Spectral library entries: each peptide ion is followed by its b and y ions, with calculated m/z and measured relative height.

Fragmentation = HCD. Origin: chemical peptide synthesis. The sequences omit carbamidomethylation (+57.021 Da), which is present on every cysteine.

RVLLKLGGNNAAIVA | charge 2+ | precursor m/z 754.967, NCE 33
(189.123, 11) y2; (256.177, 7) b2; (369.261, 24) b3;
(482.345, 51) b4; (533.330, 12) b10++; (568.849, 38) b11++;
(604.367, 100) b12++; (610.440, 17) b5; (660.909, 57) b13++;
(710.443, 9) b14++; (723.524, 18) b6; (780.545, 4) b7;
(951.610, 7) b9; (1065.653, 7) b10; (1136.690, 8) b11;
(1207.727, 18) b12; (1320.811, 8) b13

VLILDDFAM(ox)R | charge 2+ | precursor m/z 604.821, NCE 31
(175.119, 3) y1; (213.160, 100) b2; (322.154, 2) y2;
(326.244, 28) b3; (393.191, 5) y3; (439.328, 2) b4;
(442.203, 3) y7++; (498.745, 6) y8++; (540.260, 14) y4;
(655.287, 16) y5; (770.314, 62) y6; (883.398, 72) y7;
(996.482, 48) y8; (1109.566, 4) y9

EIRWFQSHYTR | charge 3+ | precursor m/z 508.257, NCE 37
(175.119, 32) y1; (276.167, 26) y2; (288.648, 31) y4++;
(332.164, 8) y5++; (399.235, 22) b3; (439.230, 100) y3;
(469.728, 2) y7++; (542.770, 1) b8++; (576.289, 43) y4;
(585.314, 18) b4; (624.301, 2) b9++; (640.818, 9) y9++;
(663.321, 52) y5; (697.360, 6) y10++; (732.383, 26) b5;
(791.379, 12) y6; (860.441, 14) b6; (938.448, 6) y7;
(947.473, 11) b7; (1084.532, 1) b8; (1124.527, 2) y8

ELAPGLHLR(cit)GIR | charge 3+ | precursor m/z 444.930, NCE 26
(175.119, 3) y1; (243.134, 9) b2; (308.200, 1) y5++;
(314.171, 1) b3; (345.224, 10) y3; (376.730, 7) y6++;
(433.272, 3) y7++; (461.783, 23) y8++; (502.310, 13) y4;
(510.309, 100) y9++; (545.828, 39) y10++; (602.370, 1) y11++;
(615.394, 6) y5; (752.453, 6) y6; (922.558, 2) y8

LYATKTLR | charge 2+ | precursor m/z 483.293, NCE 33
(175.119, 19) y1; (259.176, 1) y4++; (277.155, 24) b2;
(288.203, 3) y2; (309.700, 7) y5++; (345.219, 16) y6++;
(348.192, 5) b3; (389.251, 13) y3; (426.751, 34) y7++;
(517.346, 15) y4; (618.393, 40) y5; (678.382, 1) b6;
(689.430, 100) y6; (852.494, 30) y7

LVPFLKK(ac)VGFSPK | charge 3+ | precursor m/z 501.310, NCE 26
(213.160, 9) b2; (244.166, 3) y2; (331.198, 2) y3;
(466.782, 1) y8++; (523.324, 8) y9++; (535.287, 4) y5;
(596.858, 11) y10++; (634.356, 3) y6; (645.384, 100) y11++;
(804.461, 3) y7; (932.556, 3) y8; (1045.641, 3) y9